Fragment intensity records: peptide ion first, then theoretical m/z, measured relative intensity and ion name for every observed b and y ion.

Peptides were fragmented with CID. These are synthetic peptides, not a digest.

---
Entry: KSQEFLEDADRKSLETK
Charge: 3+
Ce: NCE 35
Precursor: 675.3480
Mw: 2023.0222
m_z: [216.134, 237.121, 248.160, 289.163, 344.193, 353.211, 367.198, 377.203, 431.261, 431.719, 473.235, 489.232, 490.287, 524.293, 524.751, 577.319, 581.807, 582.264, 620.304, 646.328, 660.315, 702.870, 705.414, 724.362, 733.388, 767.878, 776.404, 824.420, 840.926, 861.515, 862.430, 888.942, 904.955, 939.466, 948.471, 976.542, 977.457, 1047.579, 1048.495, 1162.606, 1163.521, 1291.649, 1319.623, 1404.733, 1534.750, 1551.801, 1647.834]
intensity: [1, 1, 9, 1, 1, 1, 1, 1, 10, 10, 1, 1, 2, 22, 22, 3, 6, 2, 5, 7, 4, 6, 2, 3, 3, 3, 12, 7, 16, 4, 6, 61, 17, 38, 100, 1, 12, 3, 2, 1, 5, 1, 1, 1, 1, 1, 1]
label: ["b2", "b4++", "y2", "y5++", "b3", "y6++", "b6++", "y3", "y7++", "b7++", "b4", "b8++", "y4", "y9++", "b9++", "y5", "y10++", "b10++", "b5", "y11++", "b11++", "y12++", "y6", "b12++", "b6", "b13++", "y13++", "b14++", "y14++", "y7", "b7", "b15++", "y15++", "b16++", "y16++", "y8", "b8", "y9", "b9", "y10", "b10", "y11", "b11", "y12", "b13", "y13", "b14"]

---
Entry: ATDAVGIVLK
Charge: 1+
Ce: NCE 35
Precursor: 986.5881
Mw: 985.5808
m_z: [288.119, 359.156, 359.265, 458.225, 472.349, 515.246, 529.371, 628.330, 628.439, 699.476, 727.398, 814.503, 840.483, 915.551]
intensity: [3, 27, 27, 17, 13, 18, 61, 90, 90, 100, 72, 15, 26, 3]
label: ["b3", "b4", "y3", "b5", "y4", "b6", "y5", "b7", "y6", "y7", "b8", "y8", "b9", "y9"]

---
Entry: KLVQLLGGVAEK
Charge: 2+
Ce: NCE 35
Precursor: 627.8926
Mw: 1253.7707
m_z: [242.186, 276.155, 280.656, 337.198, 341.255, 347.193, 348.244, 405.266, 446.261, 469.313, 490.319, 503.282, 560.304, 582.397, 673.388, 695.481, 752.503, 786.472, 809.524, 908.593, 914.531, 979.630, 1013.599, 1108.672, 1126.683]
intensity: [12, 13, 1, 1, 20, 18, 3, 1, 3, 4, 2, 12, 73, 19, 57, 32, 10, 47, 5, 21, 41, 38, 100, 44, 68]
label: ["b2", "y2", "y6++", "y7++", "b3", "y3", "b6++", "b8++", "y4", "b4", "b10++", "y5", "y6", "b5", "y7", "b6", "b7", "y8", "b8", "b9", "y9", "b10", "y10", "b11", "y11"]

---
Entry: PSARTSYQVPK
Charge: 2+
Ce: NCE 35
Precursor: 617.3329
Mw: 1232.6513
m_z: [185.092, 244.166, 256.129, 257.143, 343.234, 361.198, 382.190, 412.230, 446.220, 471.293, 489.772, 495.754, 513.278, 525.291, 544.280, 568.807, 600.310, 634.356, 721.388, 763.373, 822.436, 891.432, 978.537, 990.500, 1049.574, 1087.553, 1136.606]
intensity: [1, 40, 1, 1, 4, 1, 1, 2, 16, 1, 1, 6, 1, 1, 6, 2, 3, 1, 1, 4, 1, 16, 1, 100, 1, 1, 1]
label: ["b2", "y2", "b3", "b5++", "y3", "y6++", "b7++", "b4", "b8++", "y4", "y8++", "b9++", "b5", "y9++", "b10++", "y10++", "b6", "y5", "y6", "b7", "y7", "b8", "y8", "b9", "y9", "b10", "y10"]

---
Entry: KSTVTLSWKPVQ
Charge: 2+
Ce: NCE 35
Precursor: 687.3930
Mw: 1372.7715
m_z: [216.134, 246.145, 317.182, 343.198, 359.211, 416.250, 429.248, 452.250, 471.293, 479.771, 516.298, 517.298, 529.306, 564.824, 614.358, 623.346, 630.382, 657.372, 717.414, 744.404, 857.488, 903.493, 958.536, 1031.588, 1057.604, 1128.641, 1158.652, 1227.710, 1245.684]
intensity: [3, 4, 2, 45, 1, 9, 2, 1, 21, 1, 1, 7, 2, 11, 47, 5, 42, 28, 14, 45, 22, 47, 43, 100, 11, 2, 10, 46, 27]
label: ["b2", "y2", "b3", "y3", "b7++", "b4", "y7++", "b8++", "y4", "y8++", "b9++", "b5", "y9++", "b10++", "b11++", "y11++", "b6", "y5", "b7", "y6", "y7", "b8", "y8", "b9", "y9", "b10", "y10", "b11", "y11"]

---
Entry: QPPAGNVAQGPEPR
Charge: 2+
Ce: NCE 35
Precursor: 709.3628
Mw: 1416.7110
m_z: [226.119, 272.172, 323.171, 394.208, 401.214, 427.230, 451.230, 498.267, 512.762, 548.281, 555.289, 565.273, 596.807, 645.333, 664.341, 683.347, 735.378, 754.384, 853.453, 863.437, 920.458, 967.496, 1017.511, 1024.517, 1095.554, 1146.554, 1192.607, 1243.607, 1289.660]
intensity: [2, 23, 1, 1, 1, 1, 1, 19, 1, 16, 100, 1, 60, 5, 1, 45, 2, 55, 15, 1, 1, 9, 1, 10, 2, 2, 10, 1, 1]
label: ["b2", "y2", "b3", "b4", "y3", "y8++", "b5", "y4", "y10++", "y11++", "y5", "b6", "y12++", "y13++", "b7", "y6", "b8", "y7", "y8", "b9", "b10", "y9", "b11", "y10", "y11", "b12", "y12", "b13", "y13"]